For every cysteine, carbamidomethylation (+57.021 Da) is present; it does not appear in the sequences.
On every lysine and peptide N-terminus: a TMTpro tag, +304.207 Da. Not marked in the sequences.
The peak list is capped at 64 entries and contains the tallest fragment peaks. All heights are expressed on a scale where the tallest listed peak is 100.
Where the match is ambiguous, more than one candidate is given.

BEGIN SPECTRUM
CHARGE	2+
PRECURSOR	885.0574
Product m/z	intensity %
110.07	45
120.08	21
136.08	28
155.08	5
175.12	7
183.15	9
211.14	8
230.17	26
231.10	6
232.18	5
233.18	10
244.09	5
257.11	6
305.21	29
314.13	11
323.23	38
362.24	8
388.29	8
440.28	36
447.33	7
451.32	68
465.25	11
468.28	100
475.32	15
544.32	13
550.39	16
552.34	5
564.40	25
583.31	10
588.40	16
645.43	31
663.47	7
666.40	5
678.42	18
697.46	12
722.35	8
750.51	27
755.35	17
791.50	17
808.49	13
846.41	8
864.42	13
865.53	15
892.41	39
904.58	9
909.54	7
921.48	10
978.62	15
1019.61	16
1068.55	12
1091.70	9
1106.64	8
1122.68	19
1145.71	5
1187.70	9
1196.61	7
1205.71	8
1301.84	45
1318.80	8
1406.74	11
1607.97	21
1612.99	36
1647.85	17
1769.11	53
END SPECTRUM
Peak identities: 451.32 [y1] | 564.40 [y2] | 663.47 [y3] | 750.51 [y4] | 865.53 [y5] | 978.62 [y6] | 1091.70 [y7] | 1301.84 [y9] | 468.28 [b1] | 678.42 [b3] | 791.50 [b4] | 904.58 [b5] | 1019.61 [b6] | 1106.64 [b7] | 1205.71 [b8] | 1318.80 [b9] | 1187.70 [b8-H2O] | 440.28 [a1] | 1769.11 [p] | 183.15 [int. PL-CO] | 211.14 [int. PL] | 552.34 [int. PLLLD] | 136.08 [immonium Y] | 305.21 [intact tag]
First choice: YPLLLDSVIK [99%]
PTMs: only the fixed ones; Mass error: +0.4 ppm; Matched intensity: 50%; Bond coverage: 8 of 9; From protein: Rho guanine nucleotide exchange factor 11 (ARHGEF11, A0A9F5MYE5); Residues: 836-845; Neutral mass: 1768.100 Da

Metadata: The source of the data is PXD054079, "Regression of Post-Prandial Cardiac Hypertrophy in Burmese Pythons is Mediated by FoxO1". Organism of origin: Python bivittatus. Experimental condition: material: heart ventricle tissue; mixed: pooled feeding timepoints (TMT multiplex). Protease: trypsin. MS used: Q Exactive HF-X. The peak lists were processed by MaxQuant, which moves fragments of known charge to their 1+ m/z.